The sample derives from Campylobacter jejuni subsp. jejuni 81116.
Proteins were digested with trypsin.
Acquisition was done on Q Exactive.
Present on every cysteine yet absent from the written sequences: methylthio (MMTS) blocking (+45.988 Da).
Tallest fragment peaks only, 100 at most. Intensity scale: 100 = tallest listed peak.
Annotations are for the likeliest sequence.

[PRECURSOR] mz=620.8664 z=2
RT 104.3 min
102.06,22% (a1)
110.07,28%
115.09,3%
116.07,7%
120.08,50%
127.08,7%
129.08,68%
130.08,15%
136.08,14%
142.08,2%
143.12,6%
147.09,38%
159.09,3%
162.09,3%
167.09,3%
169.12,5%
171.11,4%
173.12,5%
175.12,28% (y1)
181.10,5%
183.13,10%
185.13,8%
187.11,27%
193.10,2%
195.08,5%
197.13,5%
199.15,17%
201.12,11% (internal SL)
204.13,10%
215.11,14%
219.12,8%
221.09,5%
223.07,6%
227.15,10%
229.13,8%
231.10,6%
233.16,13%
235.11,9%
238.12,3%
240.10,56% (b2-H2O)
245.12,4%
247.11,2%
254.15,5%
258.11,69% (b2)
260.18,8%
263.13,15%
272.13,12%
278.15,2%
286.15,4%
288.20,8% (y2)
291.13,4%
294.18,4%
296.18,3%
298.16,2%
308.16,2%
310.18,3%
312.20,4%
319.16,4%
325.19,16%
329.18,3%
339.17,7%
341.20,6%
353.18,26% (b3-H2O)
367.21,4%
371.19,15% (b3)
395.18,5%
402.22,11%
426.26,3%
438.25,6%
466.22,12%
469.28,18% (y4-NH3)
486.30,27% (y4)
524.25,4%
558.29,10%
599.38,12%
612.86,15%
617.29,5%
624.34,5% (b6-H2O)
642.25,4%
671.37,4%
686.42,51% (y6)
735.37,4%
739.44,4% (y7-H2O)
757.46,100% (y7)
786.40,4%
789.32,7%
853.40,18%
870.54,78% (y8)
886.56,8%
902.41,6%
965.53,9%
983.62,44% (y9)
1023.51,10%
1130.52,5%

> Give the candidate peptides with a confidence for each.
EQIIASLPTLR
Match confidence: confident, 99%

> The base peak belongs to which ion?
m/z 757.46 is y7: the last 7 residues (ASLPTLR), charge 1+.

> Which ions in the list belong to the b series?
b2 and b3.

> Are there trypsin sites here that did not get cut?
The peptide contains none.